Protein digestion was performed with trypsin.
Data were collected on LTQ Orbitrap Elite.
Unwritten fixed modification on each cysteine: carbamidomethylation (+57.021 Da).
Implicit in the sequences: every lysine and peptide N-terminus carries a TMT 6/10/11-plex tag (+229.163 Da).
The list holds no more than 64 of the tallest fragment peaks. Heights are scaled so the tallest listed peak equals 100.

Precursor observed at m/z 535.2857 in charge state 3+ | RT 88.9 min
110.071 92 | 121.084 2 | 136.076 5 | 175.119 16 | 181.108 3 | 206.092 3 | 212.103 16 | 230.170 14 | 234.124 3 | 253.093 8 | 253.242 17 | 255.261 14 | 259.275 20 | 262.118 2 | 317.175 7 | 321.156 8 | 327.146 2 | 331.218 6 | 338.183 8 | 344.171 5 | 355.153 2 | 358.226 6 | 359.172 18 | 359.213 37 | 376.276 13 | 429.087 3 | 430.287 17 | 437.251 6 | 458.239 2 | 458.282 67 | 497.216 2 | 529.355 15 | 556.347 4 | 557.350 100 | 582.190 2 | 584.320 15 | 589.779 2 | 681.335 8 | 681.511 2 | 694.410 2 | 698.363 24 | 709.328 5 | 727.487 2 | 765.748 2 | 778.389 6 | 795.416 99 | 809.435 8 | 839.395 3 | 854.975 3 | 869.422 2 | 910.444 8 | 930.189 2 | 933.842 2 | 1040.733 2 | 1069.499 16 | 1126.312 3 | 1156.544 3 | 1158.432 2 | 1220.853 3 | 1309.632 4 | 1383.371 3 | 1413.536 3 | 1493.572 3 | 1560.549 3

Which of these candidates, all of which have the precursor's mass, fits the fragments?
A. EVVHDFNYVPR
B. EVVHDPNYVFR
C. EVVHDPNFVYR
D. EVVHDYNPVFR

Answer: C, EVVHDPNFVYR. A count of matched b and y ions gives 8 for A, 10 for B, 12 for C and 8 for D.

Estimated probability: 0.99
Interpreted peaks:
* 110.071 = imm. H
* 136.076 = imm. Y
* 175.119 = y1
* 212.103 = int(PN)
* 230.170 = whole tag
* 234.124 = int(NF-28)
* 253.093 = int(HD)
* 262.118 = int(NF)
* 321.156 = y2-17
* 331.218 = a1
* 338.183 = y2
* 359.172 = int(PNF)
* 359.213 = b1
* 430.287 = a2
* 437.251 = y3
* 458.239 = int(PNFV)
* 458.282 = b2
* 529.355 = a3
* 557.350 = b3
* 584.320 = y4
* 681.335 = y5-17
* 694.410 = b4
* 698.363 = y5
* 778.389 = y6-17
* 795.416 = y6
* 809.435 = b5
* 910.444 = y7